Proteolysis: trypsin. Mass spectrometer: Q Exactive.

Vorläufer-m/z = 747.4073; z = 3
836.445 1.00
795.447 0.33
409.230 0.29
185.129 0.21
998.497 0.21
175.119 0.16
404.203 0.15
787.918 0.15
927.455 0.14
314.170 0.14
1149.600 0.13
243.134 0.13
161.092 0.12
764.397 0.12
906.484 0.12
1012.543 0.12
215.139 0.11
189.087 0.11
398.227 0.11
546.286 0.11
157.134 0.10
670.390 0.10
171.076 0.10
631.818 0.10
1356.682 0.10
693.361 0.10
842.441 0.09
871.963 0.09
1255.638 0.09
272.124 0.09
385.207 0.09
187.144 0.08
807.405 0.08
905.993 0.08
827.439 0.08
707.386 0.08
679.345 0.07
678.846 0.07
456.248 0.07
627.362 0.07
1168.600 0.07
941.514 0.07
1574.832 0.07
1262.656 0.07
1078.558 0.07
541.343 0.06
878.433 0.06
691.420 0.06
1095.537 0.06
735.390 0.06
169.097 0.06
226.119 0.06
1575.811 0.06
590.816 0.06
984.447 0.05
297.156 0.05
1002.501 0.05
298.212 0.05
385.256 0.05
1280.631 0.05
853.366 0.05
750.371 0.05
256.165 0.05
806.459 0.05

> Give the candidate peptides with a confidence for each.
LALEAAPPGSALHAVGDEGVPIR, very high, 99%

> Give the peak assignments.
* 175.119 = y_1
* 385.256 = y_3
* 541.343 = y_5
* 670.390 = y_6
* 842.441 = y_8
* 941.514 = y_9
* 1012.543 = y_10
* 1149.600 = y_11
* 1574.832 = y_16
* 787.918 = y_16++
* 836.445 = y_17++
* 871.963 = y_18++
* 185.129 = b_2
* 298.212 = b_3
* 827.439 = y_17-H2O++
* 157.134 = a_2
* 272.124 = int(EAA)
* 314.170 = int(ALE)
* 385.207 = int(ALEA)
Likely also present: TSTSDDYLTSGIAYAFHPHR [z=3] - b_2 189.087, y_3 409.230, y_4 546.286, y_5 693.361, y_6 764.397, y_7 927.455, y_8 998.497, y_10 1168.600, y_11 1255.638, y_12 1356.682